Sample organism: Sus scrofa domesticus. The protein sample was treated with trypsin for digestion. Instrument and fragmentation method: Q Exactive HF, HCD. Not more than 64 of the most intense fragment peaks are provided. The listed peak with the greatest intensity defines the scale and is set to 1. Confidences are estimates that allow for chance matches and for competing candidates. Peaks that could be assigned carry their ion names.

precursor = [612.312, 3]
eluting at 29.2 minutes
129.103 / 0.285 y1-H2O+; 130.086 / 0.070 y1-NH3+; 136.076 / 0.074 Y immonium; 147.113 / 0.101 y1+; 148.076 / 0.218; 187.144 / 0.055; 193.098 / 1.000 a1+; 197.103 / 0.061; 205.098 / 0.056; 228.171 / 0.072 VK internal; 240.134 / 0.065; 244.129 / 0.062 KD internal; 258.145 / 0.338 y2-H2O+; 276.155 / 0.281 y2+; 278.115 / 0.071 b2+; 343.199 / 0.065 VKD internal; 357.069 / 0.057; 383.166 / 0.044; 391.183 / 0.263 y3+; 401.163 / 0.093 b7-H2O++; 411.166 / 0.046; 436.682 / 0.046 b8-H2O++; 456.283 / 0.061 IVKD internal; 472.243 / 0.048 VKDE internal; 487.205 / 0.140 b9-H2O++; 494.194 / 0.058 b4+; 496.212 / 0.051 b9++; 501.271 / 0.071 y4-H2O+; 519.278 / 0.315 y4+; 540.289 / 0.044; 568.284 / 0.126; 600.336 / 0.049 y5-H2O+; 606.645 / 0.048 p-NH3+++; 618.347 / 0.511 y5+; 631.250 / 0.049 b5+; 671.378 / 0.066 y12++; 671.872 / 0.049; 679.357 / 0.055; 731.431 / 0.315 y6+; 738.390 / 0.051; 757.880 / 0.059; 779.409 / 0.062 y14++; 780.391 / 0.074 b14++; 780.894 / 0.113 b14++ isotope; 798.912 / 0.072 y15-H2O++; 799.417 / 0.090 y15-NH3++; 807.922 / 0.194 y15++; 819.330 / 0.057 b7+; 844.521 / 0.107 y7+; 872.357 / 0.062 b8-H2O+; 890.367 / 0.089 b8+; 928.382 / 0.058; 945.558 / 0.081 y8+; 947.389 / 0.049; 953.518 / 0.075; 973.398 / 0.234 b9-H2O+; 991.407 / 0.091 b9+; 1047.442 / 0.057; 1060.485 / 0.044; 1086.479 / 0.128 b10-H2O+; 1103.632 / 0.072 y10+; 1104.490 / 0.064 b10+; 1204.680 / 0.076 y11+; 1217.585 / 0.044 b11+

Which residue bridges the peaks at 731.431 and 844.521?
The interval measures 113.090 and matches leucine or isoleucine (L/I), residue mass 113.084.

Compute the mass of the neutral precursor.
Result 1833.914 Da; calc: (m/z − 1.00728) × 3.

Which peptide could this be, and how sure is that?
[+57.0215]-YGTDHTSATLIVKDEK, probability 85%

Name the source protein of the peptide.
Titin (A0A8D0P1X1), residues 1733 to 1748 (shared; other genes: 31).